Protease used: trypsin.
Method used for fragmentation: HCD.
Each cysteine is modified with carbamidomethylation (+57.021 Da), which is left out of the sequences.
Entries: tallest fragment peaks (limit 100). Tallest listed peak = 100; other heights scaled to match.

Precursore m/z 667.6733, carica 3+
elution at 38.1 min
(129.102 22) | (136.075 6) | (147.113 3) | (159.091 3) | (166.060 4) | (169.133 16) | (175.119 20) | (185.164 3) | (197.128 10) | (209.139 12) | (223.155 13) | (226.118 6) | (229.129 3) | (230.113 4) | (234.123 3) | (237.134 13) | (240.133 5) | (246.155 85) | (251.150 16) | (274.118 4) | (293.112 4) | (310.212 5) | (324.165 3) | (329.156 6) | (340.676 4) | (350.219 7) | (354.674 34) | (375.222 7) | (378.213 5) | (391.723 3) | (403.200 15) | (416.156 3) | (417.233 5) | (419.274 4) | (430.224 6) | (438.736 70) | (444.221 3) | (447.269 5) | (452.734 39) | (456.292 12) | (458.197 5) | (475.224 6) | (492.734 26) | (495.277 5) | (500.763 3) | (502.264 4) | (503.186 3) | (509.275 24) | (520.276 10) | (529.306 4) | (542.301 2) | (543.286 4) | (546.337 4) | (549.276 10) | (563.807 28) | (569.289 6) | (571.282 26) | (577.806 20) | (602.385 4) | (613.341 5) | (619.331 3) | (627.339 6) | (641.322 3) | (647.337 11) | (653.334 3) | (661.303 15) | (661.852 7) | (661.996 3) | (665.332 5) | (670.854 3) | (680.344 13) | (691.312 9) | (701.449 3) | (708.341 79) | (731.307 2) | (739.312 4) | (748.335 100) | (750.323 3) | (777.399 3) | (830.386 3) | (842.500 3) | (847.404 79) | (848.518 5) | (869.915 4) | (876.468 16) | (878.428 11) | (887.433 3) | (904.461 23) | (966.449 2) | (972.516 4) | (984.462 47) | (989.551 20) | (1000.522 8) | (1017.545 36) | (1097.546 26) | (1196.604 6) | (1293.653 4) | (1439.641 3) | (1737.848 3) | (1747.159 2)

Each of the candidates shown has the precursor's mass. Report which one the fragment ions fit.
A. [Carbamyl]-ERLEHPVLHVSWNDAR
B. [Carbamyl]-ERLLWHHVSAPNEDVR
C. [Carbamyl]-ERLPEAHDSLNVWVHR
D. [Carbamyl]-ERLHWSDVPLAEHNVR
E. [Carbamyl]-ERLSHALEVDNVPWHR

Best fit: A
In terms of matched b and y ions, the counts are 25 for A, 4 for B, 2 for C, 2 for D and 2 for E.

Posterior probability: 99%
Assignments: 159.091 [immonium W] | 169.133 [internal-PV-CO] | 175.119 [y1] | 197.128 [internal-PV] | 209.139 [internal-HV-CO] | 223.155 [internal-LH-CO] | 229.129 [y2-NH3] | 237.134 [internal-HV] | 246.155 [y2] | 251.150 [internal-LH] | 274.118 [internal-SW] | 310.212 [internal-PVL] | 324.165 [internal-HVS] | 329.156 [b2] | 350.219 [internal-VLH] | 354.674 [b5^2+] | 403.200 [b6^2+] | 416.156 [internal-WND] | 444.221 [b7-NH3^2+] | 447.269 [internal-HPVL] | 452.734 [b7^2+] | 458.197 [y4-NH3] | 475.224 [y4] | 492.734 [y8^2+] | 500.763 [b8-NH3^2+] | 503.186 [internal-SWND] | 509.275 [b8^2+] | 543.286 [a4] | 546.337 [internal-PVLHV] | 549.276 [y9^2+] | 569.289 [b9-NH3^2+] | 571.282 [b4] | 577.806 [b9^2+] | 627.339 [b10^2+] | 647.337 [y11^2+] | 661.303 [y5] | 661.852 [b11-H2O^2+] | 661.996 [precursor-NH3^3+] | 670.854 [b11^2+] | 680.344 [a5] | 691.312 [b5-NH3] | 708.341 [b5] | 731.307 [y6-NH3] | 748.335 [y6] | 847.404 [y7] | 869.915 [b14-NH3^2+] | 876.468 [a7] | 878.428 [b14^2+] | 887.433 [b7-NH3] | 904.461 [b7] | 966.449 [y8-H2O] | 984.462 [y8] | 989.551 [a8] | 1000.522 [b8-NH3] | 1017.545 [b8] | 1097.546 [y9] | 1196.604 [y10] | 1737.848 [b14-H2O]